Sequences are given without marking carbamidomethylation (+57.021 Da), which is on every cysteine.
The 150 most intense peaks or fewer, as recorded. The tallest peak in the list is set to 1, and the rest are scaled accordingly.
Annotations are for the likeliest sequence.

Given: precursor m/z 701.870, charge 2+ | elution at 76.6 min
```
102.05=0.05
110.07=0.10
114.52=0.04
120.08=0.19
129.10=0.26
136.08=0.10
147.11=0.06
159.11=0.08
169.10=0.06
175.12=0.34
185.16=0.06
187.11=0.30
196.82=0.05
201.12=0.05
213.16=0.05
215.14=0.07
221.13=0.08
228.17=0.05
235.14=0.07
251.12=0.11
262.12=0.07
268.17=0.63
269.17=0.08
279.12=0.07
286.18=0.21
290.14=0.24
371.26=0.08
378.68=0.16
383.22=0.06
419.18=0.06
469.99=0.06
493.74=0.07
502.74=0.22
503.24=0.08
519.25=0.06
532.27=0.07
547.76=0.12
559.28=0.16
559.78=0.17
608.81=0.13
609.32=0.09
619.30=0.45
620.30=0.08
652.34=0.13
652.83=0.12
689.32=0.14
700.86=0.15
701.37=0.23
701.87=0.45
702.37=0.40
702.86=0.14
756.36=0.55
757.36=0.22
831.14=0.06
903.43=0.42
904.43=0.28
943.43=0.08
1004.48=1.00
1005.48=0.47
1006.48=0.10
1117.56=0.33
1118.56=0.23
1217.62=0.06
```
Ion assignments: y1 +R at 175.12 | y2 +D at 290.14 | y3 +E at 419.18 | y4 +L at 532.27 | y5 +S at 619.30 | y6 +H at 756.36 | y6(2+) at 378.68 | y7 +F at 903.43 | y8 +T at 1004.48 | y8(2+) at 502.74 | y9 +I at 1117.56 | y9(2+) at 559.28 | y10(2+) +V at 608.81 | y11(2+) +S at 652.34 | b2 +VS at 187.11 | b3 +V at 286.18 | y8-H2O(2+) at 493.74 | b2-H2O at 169.10 | b3-H2O at 268.17 | a2 at 159.11 | p(2+) at 701.87 | VI-CO internal at 185.16 | SL internal at 201.12 | VI internal at 213.16 | IT internal at 215.14 | imm(E) at 102.05 | imm(H) at 110.07 | imm(F) at 120.08 | b3-H2O 13C at 269.17 | y8(2+) 13C at 503.24 | y9(2+) 13C at 559.78 | p(2+) 13C at 702.37 | y6 13C at 757.36 | y7 13C at 904.43 | y8 13C at 1005.48 | y9 13C at 1118.56
Proposed sequence: VSVITFHSLEDR
Match confidence: 99%
Modified residues: none
Molecular formula: C62H99N17O20
Explained intensity: 77%
Cleavages seen: 11 of 11
Species: Bacillus atrophaeus
Precursor neutral mass: 1401.725 Da

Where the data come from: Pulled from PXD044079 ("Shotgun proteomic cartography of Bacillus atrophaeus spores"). Source organism: Bacillus atrophaeus ATCC 9372. Sample conditions: strain: ATCC 9372; material: spores; extract: SDS-PAGE single band, trypsin digest. Protein cleavage by trypsin. Spectrometer: Q Exactive HF.